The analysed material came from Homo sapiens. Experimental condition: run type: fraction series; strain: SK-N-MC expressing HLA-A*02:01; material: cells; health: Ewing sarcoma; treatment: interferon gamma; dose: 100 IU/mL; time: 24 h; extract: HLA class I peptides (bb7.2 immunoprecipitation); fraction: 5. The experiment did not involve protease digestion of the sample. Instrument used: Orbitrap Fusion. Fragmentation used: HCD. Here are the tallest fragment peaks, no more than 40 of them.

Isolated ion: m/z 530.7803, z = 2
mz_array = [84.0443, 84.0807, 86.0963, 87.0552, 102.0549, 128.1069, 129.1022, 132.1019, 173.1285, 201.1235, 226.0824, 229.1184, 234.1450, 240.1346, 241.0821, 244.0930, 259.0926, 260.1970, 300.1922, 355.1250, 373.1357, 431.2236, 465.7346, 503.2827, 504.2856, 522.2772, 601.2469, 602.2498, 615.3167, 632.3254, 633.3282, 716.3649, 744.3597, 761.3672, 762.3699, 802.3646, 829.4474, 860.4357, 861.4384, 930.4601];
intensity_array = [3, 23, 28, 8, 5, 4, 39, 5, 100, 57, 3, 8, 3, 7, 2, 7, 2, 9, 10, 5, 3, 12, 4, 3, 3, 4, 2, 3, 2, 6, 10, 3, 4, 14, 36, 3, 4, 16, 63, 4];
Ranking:
#1 SLVEENEKL (confident, 99%)
Modified residues: none; Theoretical neutral mass: 1059.5448 Da; Matched intensity: 60%; Backbone bonds with an ion: 6 of 8; Neutral mass: 1059.546 Da; Order not shown by the fragments: S1-L2, N6-E7
Peak labels: 132.1019 [y1]; 260.1970 [y2]; 503.2827 [y4]; 632.3254 [y5]; 761.3672 [y6]; 860.4357 [y7]; 201.1235 [b2]; 300.1922 [b3]; 173.1285 [a2]; 226.0824 [EN-H2O internal]; 229.1184 [VE internal]; 241.0821 [EE-H2O internal]; 244.0930 [EN internal]; 259.0926 [EE internal]; 355.1250 [EEN-H2O internal]; 373.1357 [EEN internal]; 84.0443 [imm. E-H2O]; 84.0807 [imm. K-NH3]; 86.0963 [imm. L/I]; 87.0552 [imm. N]; 102.0549 [imm. E]